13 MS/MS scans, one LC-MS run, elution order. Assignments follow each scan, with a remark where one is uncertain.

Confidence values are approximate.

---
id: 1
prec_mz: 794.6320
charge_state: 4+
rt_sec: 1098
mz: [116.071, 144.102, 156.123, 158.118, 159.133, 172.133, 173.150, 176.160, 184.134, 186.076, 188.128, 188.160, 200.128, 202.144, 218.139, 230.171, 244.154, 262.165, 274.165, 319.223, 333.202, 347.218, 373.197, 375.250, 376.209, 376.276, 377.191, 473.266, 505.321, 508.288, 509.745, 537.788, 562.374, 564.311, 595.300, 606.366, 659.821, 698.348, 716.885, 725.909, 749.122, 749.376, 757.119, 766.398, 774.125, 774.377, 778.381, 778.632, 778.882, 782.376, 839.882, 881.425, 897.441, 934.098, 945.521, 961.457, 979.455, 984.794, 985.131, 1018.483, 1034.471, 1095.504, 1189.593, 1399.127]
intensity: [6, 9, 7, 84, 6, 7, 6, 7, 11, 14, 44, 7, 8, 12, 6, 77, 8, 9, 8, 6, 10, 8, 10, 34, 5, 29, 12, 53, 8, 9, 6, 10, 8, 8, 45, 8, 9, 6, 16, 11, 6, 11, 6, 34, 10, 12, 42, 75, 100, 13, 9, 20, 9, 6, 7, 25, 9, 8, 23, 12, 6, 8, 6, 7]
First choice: (tmt)-M(ox)C(cam)K(tmt)DEDEC(cam)AEGK(tmt)HDC(cam)TEK(tmt) picked at isotope +1 [0.90]
Calculated mass: 3173.4909 Da
Backbone bonds with an ion: 8 of 17
Observed mass: 3174.499 Da (M+1 peak)
Peak labels:
cleaved tag	230.171
y2-H2O^2+	244.154
y1	376.276
y2	505.321
y6^2+	509.745
y3	606.366
y8^2+	716.885
y4-NH3	749.376
y4	766.398
p-CH4SO^4+	778.381
p-CH4SO^4+ 13C	778.632
p-CH4SO^4+ 13C2	778.882
y5	881.425
b4-CH4SO	945.521
y12^2+	961.457
y6	1018.483
b6-CH4SO	1189.593

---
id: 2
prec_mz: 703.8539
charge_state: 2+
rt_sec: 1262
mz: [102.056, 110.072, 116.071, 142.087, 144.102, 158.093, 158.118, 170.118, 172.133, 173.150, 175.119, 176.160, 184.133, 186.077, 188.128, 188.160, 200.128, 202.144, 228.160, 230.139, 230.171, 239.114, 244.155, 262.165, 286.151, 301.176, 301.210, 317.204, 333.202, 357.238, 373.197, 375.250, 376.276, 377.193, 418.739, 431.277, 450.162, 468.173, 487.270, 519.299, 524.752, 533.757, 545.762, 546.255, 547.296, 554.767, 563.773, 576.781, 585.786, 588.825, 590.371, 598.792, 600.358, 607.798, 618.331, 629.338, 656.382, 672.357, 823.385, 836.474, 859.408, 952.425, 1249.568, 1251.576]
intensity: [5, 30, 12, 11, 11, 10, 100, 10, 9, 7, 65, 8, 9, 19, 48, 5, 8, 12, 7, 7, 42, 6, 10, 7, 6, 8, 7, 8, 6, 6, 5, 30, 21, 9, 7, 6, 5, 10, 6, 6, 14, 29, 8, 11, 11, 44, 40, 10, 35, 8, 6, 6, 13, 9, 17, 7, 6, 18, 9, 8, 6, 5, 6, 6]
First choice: (tmt)-STEAPC(cam)VQER picked at isotope +1 [0.55]
Observed mass: 1405.693 Da (M+1 peak)
Peak labels:
imm. E	102.056
y1-NH3	158.093
y1	175.119
cleaved tag	230.171
y2-H2O	286.151
b1	317.204
a3	519.299
b3	547.296
b4	618.331
y7	859.408

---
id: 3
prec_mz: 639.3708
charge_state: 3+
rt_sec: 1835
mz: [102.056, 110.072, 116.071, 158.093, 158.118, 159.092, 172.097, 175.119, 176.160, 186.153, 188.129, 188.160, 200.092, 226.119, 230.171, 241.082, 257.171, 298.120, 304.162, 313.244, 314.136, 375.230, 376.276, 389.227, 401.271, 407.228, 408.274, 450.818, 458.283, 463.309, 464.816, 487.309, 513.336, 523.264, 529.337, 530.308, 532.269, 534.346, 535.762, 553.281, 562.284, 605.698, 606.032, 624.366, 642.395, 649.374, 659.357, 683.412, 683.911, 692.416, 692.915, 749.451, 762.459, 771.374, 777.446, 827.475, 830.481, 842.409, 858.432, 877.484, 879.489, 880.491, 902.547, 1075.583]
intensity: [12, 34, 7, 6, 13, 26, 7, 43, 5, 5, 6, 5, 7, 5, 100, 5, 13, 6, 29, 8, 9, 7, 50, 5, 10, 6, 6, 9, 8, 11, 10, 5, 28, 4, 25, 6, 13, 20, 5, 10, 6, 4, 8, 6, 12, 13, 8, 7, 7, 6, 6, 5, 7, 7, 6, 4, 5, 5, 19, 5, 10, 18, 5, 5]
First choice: (tmt)-K(succ)K(tmt)LEPQTVEER picked at isotope +1 [0.90]
Calculated mass: 1914.0828 Da
Backbone bonds with an ion: 7 of 10
Observed mass: 1915.091 Da (M+1 peak)
Peak labels:
imm. E	102.056
y1-NH3	158.093
y1	175.119
cleaved tag	230.171
y2	304.162
b2^2+	408.274
b1	458.283
b3^2+	464.816
b4^2+	529.337
y4	532.269
b7-H2O^2+	683.412
b7-H2O^2+ 13C	683.911
b7^2+	692.416
b7^2+ 13C	692.915
y7	858.432

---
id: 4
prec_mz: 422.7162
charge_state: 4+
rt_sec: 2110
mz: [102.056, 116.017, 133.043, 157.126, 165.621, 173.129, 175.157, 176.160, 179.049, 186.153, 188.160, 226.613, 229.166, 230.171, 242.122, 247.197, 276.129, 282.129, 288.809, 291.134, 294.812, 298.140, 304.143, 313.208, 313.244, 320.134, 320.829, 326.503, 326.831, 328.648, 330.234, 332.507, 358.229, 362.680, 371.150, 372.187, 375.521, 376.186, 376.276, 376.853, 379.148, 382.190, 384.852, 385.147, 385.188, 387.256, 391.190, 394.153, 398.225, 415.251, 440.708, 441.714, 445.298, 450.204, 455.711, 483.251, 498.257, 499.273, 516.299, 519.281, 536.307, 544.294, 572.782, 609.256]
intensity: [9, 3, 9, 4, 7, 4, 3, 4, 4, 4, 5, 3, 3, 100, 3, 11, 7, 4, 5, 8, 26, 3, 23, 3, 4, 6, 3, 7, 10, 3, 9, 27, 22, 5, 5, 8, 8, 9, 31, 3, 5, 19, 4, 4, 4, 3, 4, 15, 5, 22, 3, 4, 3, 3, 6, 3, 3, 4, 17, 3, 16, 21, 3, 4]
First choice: (tmt)-QGESIQLEC(cam)K(tmt) with a calcium ion in place of two protons (+37.947 Da); the site is not settled [0.90]
Observed mass: 1686.836 Da
Peak labels:
imm. E	102.056
imm. C(cam)	133.043
cleaved tag	230.171
a1	330.234
b1	358.229
y1	376.276
a2	387.256
b2-NH3	398.225
b2	415.251
a3	516.299
y2-NH3	519.281
y2	536.307
b3	544.294
y7^2+	572.782

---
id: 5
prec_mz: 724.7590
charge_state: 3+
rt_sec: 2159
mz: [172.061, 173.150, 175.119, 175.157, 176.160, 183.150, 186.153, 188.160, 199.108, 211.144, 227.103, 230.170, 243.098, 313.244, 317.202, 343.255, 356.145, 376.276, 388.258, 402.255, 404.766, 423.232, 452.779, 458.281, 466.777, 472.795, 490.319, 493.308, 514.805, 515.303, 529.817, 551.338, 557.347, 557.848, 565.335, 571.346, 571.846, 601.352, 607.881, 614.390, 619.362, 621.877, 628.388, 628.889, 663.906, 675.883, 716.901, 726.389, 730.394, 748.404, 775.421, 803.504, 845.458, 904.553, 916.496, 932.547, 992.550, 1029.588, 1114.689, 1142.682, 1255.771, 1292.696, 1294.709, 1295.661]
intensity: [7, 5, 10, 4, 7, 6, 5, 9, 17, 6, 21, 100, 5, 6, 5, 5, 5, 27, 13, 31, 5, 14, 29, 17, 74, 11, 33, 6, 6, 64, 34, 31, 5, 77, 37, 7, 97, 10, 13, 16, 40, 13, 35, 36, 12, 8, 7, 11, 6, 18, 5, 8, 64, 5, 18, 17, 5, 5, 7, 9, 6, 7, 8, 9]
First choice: (tmt)-SK(tmt)EEPLLAPEENK(tmt) picked at isotope +1 [0.99]
Calculated mass: 2170.2454 Da
Backbone bonds with an ion: 11 of 12
Observed mass: 2171.255 Da (M+1 peak)
Peak labels:
internal PL-CO	183.150
internal EP-CO	199.108
internal PL	211.144
internal EP	227.103
cleaved tag	230.170
b1	317.202
internal EEP	356.145
y1	376.276
b3^2+	402.255
y5^2+	423.232
b4^2+	466.777
y2	490.319
b5^2+	515.303
b6^2+	571.846
y3-H2O	601.352
y3	619.362
b7^2+	628.388
b7^2+ 13C	628.889
b8^2+	663.906
y10-H2O^2+	675.883
y4-H2O	730.394
y4	748.404
b3	803.504
y5	845.458
a4	904.553
y6	916.496
b4	932.547
a6	1114.689
b6	1142.682
b7	1255.771

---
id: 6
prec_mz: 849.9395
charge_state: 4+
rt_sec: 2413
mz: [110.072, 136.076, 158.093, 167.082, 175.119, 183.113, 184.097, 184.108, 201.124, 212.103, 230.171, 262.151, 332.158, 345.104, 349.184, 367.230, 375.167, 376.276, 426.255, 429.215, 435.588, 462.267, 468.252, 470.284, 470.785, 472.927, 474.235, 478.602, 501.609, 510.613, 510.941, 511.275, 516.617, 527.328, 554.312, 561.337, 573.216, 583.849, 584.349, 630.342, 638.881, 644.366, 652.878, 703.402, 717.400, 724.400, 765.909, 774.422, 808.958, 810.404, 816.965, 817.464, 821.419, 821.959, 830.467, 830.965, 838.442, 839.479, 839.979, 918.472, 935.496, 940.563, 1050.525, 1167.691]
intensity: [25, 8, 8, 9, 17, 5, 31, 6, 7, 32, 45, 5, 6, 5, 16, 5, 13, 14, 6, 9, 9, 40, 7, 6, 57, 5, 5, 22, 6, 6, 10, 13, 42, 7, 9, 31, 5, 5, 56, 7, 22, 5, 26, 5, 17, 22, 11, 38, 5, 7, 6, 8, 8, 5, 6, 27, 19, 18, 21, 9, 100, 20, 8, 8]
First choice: (tmt)-HK(tmt)TDLNHENLK(succ)GGDDLDPNYVLSSR picked at isotope +1 [0.90]
Calculated mass: 3394.7159 Da
Backbone bonds with an ion: 17 of 24
Observed mass: 3395.729 Da (M+1 peak)
Peak labels:
imm. H	110.072
imm. Y	136.076
y1-NH3	158.093
y1	175.119
internal LS-H2O	183.113
internal PN-CO	184.108
internal LS	201.124
internal PN	212.103
cleaved tag	230.171
y2	262.151
y3-NH3	332.158
internal GGDD	345.104
y3	349.184
b1	367.230
internal PNY	375.167
b7^3+	435.588
y4	462.267
y8^2+	468.252
b4^2+	470.785
internal PNYV	474.235
b8^3+	478.602
b9^3+	516.617
b5^2+	527.328
b10^3+	554.312
y5	561.337
b6^2+	584.349
b7-NH3^2+	644.366
b7^2+	652.878
b8^2+	717.400
y6	724.400
b9-NH3^2+	765.909
b9^2+	774.422
y7-NH3	821.419
b10-H2O^2+	821.959
b10^2+	830.965
y7	838.442
y8-NH3	918.472
y8	935.496
b4	940.563
y9	1050.525
b6	1167.691

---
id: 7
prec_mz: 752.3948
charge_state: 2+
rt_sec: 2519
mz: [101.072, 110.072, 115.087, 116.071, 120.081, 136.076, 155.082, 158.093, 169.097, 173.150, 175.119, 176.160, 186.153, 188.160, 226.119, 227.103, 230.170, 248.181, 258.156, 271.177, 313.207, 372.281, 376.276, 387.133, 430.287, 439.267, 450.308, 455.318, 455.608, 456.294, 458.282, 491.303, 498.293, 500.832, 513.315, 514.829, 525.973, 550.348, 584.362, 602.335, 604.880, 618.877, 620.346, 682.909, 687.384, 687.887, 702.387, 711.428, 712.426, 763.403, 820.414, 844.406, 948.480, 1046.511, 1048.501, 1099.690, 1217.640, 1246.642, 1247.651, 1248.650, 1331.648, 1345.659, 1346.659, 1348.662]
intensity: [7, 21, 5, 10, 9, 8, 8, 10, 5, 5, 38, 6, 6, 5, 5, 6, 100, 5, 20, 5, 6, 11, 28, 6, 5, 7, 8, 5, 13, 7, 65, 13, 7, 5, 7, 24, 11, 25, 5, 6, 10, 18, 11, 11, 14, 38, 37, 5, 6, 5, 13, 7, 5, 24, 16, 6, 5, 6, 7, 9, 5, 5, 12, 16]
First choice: (tmt)-K(succ)PEC(cam)FGPALR [0.90]
Calculated mass: 1502.7754 Da
Backbone bonds with an ion: 6 of 9
Observed mass: 1502.775 Da
Peak labels:
imm. F	120.081
y1-NH3	158.093
y1	175.119
internal GPA	226.119
cleaved tag	230.170
y2-NH3	271.177
internal PEC(cam)	387.133
a1	430.287
y4-NH3	439.267
y4	456.294
b1	458.282
y5	513.315
y7	820.414
b4	844.406
y9	1046.511
b6	1048.501

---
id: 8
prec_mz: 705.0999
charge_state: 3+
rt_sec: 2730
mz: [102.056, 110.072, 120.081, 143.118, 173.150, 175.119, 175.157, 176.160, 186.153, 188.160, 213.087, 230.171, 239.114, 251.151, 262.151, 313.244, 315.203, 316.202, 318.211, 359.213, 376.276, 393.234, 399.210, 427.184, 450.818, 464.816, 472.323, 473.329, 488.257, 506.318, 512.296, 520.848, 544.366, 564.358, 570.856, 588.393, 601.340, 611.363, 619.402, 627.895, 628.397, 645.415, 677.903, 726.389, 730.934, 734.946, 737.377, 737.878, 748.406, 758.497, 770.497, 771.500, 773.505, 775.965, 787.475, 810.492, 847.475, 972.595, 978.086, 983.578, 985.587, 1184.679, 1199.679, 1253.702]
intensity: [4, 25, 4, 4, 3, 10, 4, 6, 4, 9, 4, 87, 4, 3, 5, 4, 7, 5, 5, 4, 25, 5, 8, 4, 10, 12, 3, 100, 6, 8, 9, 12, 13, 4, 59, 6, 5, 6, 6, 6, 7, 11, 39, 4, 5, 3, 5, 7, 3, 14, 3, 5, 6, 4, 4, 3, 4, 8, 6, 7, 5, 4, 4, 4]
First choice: (tmt)-LK(succ)K(tmt)PDVDITAPK(tmt) picked at isotope +1 [0.90]
Calculated mass: 2111.2810 Da
Backbone bonds with an ion: 7 of 11
Observed mass: 2112.278 Da (M+1 peak)
Peak labels:
internal PD	213.087
cleaved tag	230.171
y1	376.276
internal PDVD	427.184
b3^2+	464.816
y2	473.329
y3	544.366
b5^2+	570.856
y4	645.415
b7^2+	677.903
y5	758.497
b9-H2O^2+	775.965
y7	972.595
y9	1184.679

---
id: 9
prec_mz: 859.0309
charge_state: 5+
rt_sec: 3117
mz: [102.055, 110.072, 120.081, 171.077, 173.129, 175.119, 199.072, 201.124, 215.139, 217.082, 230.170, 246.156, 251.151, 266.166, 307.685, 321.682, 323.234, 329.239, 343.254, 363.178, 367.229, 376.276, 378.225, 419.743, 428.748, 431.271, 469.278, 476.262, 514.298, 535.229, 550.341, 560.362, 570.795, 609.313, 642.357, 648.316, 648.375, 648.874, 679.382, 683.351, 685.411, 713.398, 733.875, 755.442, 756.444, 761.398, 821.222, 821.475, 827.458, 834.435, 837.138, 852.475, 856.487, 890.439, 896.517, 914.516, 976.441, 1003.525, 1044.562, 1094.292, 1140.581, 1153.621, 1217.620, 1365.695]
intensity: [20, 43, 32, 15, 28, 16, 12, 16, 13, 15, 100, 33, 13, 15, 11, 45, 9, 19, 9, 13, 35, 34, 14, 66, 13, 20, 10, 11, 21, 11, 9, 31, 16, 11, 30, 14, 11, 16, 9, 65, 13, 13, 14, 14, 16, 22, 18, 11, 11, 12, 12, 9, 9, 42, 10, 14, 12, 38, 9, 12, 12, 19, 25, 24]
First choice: (tmt)-HFQLTVM(ox)DPPHIEESGETSELSLTPGAHLELLC(cam)EAR picked at isotope +2 [0.90]
Calculated mass: 4288.0983 Da
Backbone bonds with an ion: 16 of 35
Observed mass: 4290.118 Da (M+2 peak)
Peak labels:
imm. E	102.055
imm. H	110.072
imm. F	120.081
internal TV-CO	173.129
y1	175.119
internal ES-H2O	199.072
internal TV	201.124
internal LT	215.139
internal ES	217.082
cleaved tag	230.170
y2	246.156
internal HI	251.151
b3^2+	321.682
internal PGAH	363.178
b1	367.229
b4^2+	378.225
b5-H2O^2+	419.743
b5^2+	428.748
b6-H2O^2+	469.278
internal PGAHL	476.262
b2	514.298
y4	535.229
y9^2+	570.795
b8^2+	609.313
b3	642.357
y5	648.316
y12^2+	683.351
y13^2+	733.875
b4	755.442
b4 13C	756.444
y6	761.398
b5	856.487
y7	890.439
y8	1003.525
y9	1140.581
b8-CH4SO	1153.621
b8	1217.620
y12	1365.695

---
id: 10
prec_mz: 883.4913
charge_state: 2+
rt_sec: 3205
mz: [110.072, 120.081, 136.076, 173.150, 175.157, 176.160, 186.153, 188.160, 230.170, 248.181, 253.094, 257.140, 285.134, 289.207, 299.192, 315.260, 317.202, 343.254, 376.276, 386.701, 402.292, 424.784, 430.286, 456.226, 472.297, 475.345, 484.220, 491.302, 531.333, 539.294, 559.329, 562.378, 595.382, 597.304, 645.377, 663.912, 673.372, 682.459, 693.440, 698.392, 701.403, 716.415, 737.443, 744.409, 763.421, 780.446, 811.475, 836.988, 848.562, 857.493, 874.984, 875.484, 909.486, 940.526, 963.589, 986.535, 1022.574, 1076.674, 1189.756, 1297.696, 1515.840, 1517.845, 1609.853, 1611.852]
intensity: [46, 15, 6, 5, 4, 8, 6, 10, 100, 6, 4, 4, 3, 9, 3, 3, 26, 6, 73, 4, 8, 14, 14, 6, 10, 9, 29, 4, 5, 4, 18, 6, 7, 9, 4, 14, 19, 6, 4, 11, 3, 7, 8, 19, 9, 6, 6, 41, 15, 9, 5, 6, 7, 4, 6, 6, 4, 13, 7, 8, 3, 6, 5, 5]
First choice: (tmt)-SLENAIEW(diox)SVK(tmt) [0.90]
Calculated mass: 1764.9664 Da
Backbone bonds with an ion: 10 of 10
Observed mass: 1764.968 Da
Peak labels:
cleaved tag	230.170
a1	289.207
b1	317.202
y1	376.276
a2	402.292
b2	430.286
y2	475.345
a3	531.333
b3	559.329
y3	562.378
a4	645.377
b4	673.372
a5	716.415
b5	744.409
y4-NH3	763.421
y4	780.446
b6	857.493
p-NH3^2+	874.984
p-NH3^2+ 13C	875.484
y5	909.486
b7	986.535
y6	1022.574

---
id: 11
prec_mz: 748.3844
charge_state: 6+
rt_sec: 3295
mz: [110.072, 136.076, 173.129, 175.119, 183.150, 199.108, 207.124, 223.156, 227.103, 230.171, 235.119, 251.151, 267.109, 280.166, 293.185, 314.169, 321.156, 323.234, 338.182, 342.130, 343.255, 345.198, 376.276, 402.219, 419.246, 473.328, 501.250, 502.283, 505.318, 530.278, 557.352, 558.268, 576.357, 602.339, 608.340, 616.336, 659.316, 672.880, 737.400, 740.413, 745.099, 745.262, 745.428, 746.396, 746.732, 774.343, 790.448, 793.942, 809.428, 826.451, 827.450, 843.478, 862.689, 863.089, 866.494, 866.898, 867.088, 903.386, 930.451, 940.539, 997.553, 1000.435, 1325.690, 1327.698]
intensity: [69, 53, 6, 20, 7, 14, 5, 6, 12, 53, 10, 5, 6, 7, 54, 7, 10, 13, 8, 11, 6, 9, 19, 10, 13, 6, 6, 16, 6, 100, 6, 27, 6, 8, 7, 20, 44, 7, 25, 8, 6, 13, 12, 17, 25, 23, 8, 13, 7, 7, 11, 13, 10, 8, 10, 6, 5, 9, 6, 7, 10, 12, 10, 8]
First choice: (tmt)-DGQPLSLGPHIEIVHEGLDYYALHIRDTLPEDTGYYR picked at isotope +3 [0.99]
Calculated mass: 4481.2495 Da
Backbone bonds with an ion: 22 of 36
Observed mass: 4484.263 Da (M+3 peak)
Peak labels:
imm. H	110.072
imm. Y	136.076
y1	175.119
internal PE-CO	199.108
internal PH-CO	207.124
internal HI-CO	223.156
internal PE	227.103
cleaved tag	230.171
internal PH	235.119
internal HI	251.151
internal HE	267.109
y2-NH3	321.156
y2	338.182
internal PED	342.130
b1	345.198
b2	402.219
y3	501.250
a3	502.283
b3	530.278
y4	558.268
b15^3+	608.340
b10^2+	616.336
y5	659.316
b11^2+	672.880
b12^2+	737.400
b5	740.413
b19^3+	746.396
b19^3+ 13C	746.732
y6	774.343
b13^2+	793.942
b6	827.450
b14^2+	843.478
y7	903.386
b7	940.539
b8	997.553
y8	1000.435

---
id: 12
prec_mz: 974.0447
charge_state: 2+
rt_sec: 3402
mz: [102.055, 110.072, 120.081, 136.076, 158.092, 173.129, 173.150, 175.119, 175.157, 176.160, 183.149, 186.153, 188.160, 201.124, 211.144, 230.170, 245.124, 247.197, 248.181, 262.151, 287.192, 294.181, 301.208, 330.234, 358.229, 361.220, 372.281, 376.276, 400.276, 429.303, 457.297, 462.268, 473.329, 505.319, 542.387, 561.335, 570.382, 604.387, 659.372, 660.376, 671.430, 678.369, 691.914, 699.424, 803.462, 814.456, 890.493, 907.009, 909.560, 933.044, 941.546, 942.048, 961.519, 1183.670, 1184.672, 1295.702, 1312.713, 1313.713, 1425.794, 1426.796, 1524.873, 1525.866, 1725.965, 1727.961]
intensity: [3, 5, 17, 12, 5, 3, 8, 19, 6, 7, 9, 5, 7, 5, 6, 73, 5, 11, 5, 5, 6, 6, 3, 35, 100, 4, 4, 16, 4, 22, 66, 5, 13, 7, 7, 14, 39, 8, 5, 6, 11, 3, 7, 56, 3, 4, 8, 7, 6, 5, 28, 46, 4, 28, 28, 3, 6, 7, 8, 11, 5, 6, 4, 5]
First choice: (tmt)-QVLEPLM(ox)SLEVTVSR picked at isotope +1 [0.99]
Calculated mass: 1945.0757 Da
Backbone bonds with an ion: 12 of 14
Observed mass: 1946.075 Da (M+1 peak)
Peak labels:
imm. E	102.055
y1-NH3	158.092
internal SL-CO	173.129
y1	175.119
internal PL-CO	183.149
internal SL	201.124
internal PL	211.144
cleaved tag	230.170
y2-NH3	245.124
y2	262.151
a1	330.234
b1	358.229
y3	361.220
a2	429.303
b2	457.297
y4	462.268
a3	542.387
y5	561.335
b3	570.382
a4	671.430
b4	699.424
y7	803.462
y8	890.493
b6	909.560
p-CH4SO^2+	941.546
p-CH4SO^2+ 13C	942.048
y11-CH4SO	1183.670
y11-CH4SO 13C	1184.672
y12-CH4SO	1312.713
y12-CH4SO 13C	1313.713
y13-CH4SO	1425.794
y13-CH4SO 13C	1426.796
y14-CH4SO	1524.873
y14-CH4SO 13C	1525.866

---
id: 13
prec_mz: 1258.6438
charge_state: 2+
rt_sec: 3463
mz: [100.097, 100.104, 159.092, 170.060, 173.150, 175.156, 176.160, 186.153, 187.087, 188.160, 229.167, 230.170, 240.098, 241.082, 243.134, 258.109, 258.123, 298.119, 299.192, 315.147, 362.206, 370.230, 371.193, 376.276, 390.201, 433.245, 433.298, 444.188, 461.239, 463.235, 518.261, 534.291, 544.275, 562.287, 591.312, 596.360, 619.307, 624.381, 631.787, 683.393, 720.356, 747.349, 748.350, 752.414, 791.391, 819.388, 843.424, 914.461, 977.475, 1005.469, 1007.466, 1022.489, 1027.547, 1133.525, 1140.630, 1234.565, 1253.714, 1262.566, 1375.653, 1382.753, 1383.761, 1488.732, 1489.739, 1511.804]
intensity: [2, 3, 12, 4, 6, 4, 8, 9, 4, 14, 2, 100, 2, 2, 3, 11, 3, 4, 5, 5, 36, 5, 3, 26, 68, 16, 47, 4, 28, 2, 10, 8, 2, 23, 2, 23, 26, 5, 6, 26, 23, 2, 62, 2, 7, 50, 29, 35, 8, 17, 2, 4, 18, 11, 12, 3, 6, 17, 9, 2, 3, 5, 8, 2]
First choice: (tmt)-C(cam)ATGEAWQEILLAC(cam)SYGK(tmt) picked at isotope +1 [0.99]
Calculated mass: 2514.2653 Da
Backbone bonds with an ion: 17 of 17
Observed mass: 2515.273 Da (M+1 peak)
Peak labels:
imm. W	159.092
cleaved tag	230.170
internal QE-H2O	240.098
internal EI	243.134
internal QE	258.109
internal AW	258.123
internal WQ	315.147
a1	362.206
internal QEI	371.193
y1	376.276
b1	390.201
a2	433.245
y2	433.298
internal WQE	444.188
b2	461.239
a3	534.291
b3-H2O	544.275
b3	562.287
a4	591.312
y3	596.360
b4	619.307
y4	683.393
a5	720.356
b5	748.350
a6	791.391
b6	819.388
y5	843.424
y6	914.461
a7	977.475
b7	1005.469
y7	1027.547
b8	1133.525
y8	1140.630
a9	1234.565
y9	1253.714
b9	1262.566
b10	1375.653
y10	1382.753
y10 13C	1383.761
b11	1488.732
b11 13C	1489.739

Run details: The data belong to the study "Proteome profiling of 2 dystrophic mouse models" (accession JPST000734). In terms of species, the sample is from Mus musculus. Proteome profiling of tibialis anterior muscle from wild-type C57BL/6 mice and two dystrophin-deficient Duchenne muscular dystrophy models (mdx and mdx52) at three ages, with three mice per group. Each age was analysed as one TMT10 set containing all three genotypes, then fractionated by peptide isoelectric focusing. Digest: trypsin. Mass spectrometer: Q Exactive. Fragmentation method: HCD.